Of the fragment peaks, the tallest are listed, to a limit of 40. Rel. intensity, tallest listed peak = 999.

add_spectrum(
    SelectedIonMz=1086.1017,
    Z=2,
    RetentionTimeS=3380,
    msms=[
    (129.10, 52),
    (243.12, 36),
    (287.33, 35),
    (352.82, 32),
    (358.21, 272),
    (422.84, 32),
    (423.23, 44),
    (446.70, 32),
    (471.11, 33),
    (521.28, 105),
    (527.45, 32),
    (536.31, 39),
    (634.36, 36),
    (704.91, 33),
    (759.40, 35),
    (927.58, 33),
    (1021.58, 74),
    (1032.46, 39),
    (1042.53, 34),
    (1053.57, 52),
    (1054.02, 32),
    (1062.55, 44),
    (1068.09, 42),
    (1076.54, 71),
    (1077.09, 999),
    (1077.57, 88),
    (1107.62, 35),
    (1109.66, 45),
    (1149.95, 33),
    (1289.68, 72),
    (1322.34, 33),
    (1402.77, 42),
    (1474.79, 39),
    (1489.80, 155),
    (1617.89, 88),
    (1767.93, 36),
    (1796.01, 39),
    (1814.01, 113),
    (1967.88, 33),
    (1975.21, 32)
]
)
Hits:
1. EPLTLKSIQVAVEELYPNK [firm]
Mods: none
Calculated monoisotopic mass: 2170.1885 Da
Precursor error: +0.1 ppm
Peaks accounted for:
m/z 129.10: y1-18
m/z 358.21: y3
m/z 423.23: b4-18
m/z 521.28: y4
m/z 536.31: b5-18
m/z 634.36: y5
m/z 704.91: b13^2
m/z 1021.58: y18^2
m/z 1062.55: y9
m/z 1077.09: prec-18^2
m/z 1109.66: b10
m/z 1289.68: y11
m/z 1402.77: y12
m/z 1489.80: y13
m/z 1617.89: y14
m/z 1796.01: b16-18
m/z 1814.01: b16

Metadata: Experimental condition: run type: standard. Note that fragmentation was by HCD. These are synthetic peptides, not a digest.